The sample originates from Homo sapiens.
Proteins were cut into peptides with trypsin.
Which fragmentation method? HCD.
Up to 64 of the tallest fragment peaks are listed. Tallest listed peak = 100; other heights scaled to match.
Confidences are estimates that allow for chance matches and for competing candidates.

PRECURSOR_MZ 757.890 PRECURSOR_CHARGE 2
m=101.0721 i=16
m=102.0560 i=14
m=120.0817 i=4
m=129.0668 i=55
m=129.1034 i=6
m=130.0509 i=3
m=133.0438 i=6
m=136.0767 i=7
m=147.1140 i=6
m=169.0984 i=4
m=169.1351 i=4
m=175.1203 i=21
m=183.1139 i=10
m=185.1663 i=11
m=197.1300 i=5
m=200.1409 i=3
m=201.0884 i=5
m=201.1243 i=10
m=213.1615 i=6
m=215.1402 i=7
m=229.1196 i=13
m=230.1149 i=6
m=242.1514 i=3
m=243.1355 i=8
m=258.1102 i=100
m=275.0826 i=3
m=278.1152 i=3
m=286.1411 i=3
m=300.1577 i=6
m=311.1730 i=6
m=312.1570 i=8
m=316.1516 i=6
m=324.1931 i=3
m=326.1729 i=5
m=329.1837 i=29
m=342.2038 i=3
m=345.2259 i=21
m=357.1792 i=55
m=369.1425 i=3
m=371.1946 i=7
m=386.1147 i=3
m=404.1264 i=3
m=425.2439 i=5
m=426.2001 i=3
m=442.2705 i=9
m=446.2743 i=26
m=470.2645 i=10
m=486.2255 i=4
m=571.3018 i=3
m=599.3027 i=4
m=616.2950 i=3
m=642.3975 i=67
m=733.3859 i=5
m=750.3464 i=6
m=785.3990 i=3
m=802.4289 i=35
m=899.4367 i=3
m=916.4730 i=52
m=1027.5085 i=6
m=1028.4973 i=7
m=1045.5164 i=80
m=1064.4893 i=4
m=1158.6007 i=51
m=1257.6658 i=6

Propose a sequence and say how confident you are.
GAQ[+0.9840]VIENC[+57.0215]PVTGIR [0.99]

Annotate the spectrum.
[(175.12, "y1"), (345.23, "y3"), (446.27, "y4"), (642.40, "y6"), (802.43, "y7"), (916.47, "y8"), (1045.52, "y9"), (1158.60, "y10"), (1257.67, "y11"), (129.07, "b2"), (258.11, "b3"), (357.18, "b4"), (470.26, "b5"), (599.30, "b6"), (785.40, "y7-17"), (1027.51, "y9-18"), (1028.50, "y9-17"), (101.07, "a2"), (230.11, "a3"), (329.18, "a4"), (442.27, "a5"), (169.14, "internal-PV-28"), (183.11, "internal-VT-18"), (185.17, "internal-VI-28"), (197.13, "internal-PV"), (201.09, "internal-AQ[+0.9840]"), (201.12, "internal-VT"), (213.16, "internal-VI"), (215.14, "internal-IE-28"), (229.12, "internal-Q[+0.9840]V"), (243.14, "internal-IE"), (275.08, "internal-NC[+57.0215]"), (300.16, "internal-AQ[+0.9840]V"), (342.20, "internal-Q[+0.9840]VI"), (386.11, "internal-ENC[+57.0215]-18"), (404.13, "internal-ENC[+57.0215]"), (102.06, "imm. E"), (133.04, "imm. C(cam)")]

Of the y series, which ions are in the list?
y1, y3, y4, y6, y7, y8, y9, y10 and y11.

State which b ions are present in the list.
b2, b3, b4, b5 and b6.

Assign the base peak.
The peak at m/z 258.1102 comes from b3, that is, the first 3 residues (GAQ), charge 1+.